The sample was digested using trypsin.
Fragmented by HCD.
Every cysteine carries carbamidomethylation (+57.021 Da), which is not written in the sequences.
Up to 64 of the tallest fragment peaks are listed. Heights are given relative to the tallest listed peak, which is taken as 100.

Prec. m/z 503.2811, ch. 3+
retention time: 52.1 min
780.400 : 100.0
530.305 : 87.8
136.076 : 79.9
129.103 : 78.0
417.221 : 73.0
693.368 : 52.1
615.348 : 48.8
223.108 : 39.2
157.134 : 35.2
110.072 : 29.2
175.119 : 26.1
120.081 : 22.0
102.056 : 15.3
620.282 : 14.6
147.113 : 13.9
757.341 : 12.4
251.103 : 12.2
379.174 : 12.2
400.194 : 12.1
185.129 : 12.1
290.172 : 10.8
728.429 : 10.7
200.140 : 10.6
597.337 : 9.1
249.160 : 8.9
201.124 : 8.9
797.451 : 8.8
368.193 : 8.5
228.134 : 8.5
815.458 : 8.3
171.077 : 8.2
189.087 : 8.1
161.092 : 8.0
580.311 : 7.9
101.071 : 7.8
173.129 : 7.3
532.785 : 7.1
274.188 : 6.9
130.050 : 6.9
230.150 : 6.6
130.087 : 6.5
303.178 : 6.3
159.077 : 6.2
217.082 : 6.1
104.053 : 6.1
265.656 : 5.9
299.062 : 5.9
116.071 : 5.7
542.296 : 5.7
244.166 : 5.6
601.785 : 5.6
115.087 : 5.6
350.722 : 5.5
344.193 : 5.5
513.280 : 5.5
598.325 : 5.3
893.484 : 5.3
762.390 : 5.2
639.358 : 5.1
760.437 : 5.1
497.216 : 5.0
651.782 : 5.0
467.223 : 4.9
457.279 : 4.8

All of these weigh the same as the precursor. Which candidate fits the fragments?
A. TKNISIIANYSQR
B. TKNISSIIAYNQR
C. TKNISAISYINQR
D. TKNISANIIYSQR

C
Matching b and y ions: 5 for A, 6 for B, 14 for C and 7 for D.

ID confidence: 0.99
Fragment annotation:
| m/z | ion |
|---|---|
| 101.071 | imm(Q) |
| 136.076 | imm(Y) |
| 157.134 | internal-AI-CO |
| 159.077 | internal-SA |
| 173.129 | internal-IS-CO |
| 175.119 | y1 |
| 185.129 | internal-AI |
| 200.140 | internal-NI-CO |
| 201.124 | internal-IS |
| 223.108 | internal-SY-CO |
| 228.134 | internal-NI |
| 230.150 | b2 |
| 251.103 | internal-SY |
| 265.656 | y4(2+) |
| 303.178 | y2 |
| 344.193 | b3 |
| 400.194 | y3-NH3 |
| 417.221 | y3 |
| 457.279 | b4 |
| 513.280 | y4-NH3 |
| 530.305 | y4 |
| 597.337 | b6-H2O |
| 598.325 | b6-NH3 |
| 615.348 | b6 |
| 693.368 | y5 |
| 728.429 | b7 |
| 762.390 | y6-H2O |
| 780.400 | y6 |
| 797.451 | b8-H2O |
| 815.458 | b8 |
| 893.484 | y7 |